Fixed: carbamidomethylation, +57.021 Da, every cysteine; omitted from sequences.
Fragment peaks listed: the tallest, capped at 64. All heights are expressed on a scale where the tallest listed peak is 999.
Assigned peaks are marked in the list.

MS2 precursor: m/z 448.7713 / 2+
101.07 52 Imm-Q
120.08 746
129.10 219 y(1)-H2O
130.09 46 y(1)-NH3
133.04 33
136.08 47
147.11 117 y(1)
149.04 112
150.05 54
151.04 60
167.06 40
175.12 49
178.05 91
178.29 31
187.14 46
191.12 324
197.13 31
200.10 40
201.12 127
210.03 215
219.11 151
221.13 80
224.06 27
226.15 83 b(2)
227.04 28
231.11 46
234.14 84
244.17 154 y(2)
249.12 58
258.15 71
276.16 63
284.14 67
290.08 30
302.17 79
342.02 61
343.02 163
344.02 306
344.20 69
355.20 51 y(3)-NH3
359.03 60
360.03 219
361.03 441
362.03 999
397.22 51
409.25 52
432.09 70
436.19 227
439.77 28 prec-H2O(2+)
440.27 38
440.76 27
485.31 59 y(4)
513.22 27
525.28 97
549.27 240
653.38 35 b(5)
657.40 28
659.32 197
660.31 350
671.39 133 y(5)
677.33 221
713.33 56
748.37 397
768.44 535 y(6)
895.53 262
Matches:
* KPWIQPK	65%
* anything else	35%
Neutral mass: 895.528 Da

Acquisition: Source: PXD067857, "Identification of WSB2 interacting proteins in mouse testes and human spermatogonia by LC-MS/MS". Organisms in this study: Homo sapiens and Mus musculus. Experimental condition: material: spermatogonia cell line lysate; treatment: control IgG pull-down. The proteins underwent trypsin digestion. What were the spectra measured on? Orbitrap Fusion Lumos. Note that fragments of known charge are reported as if singly charged.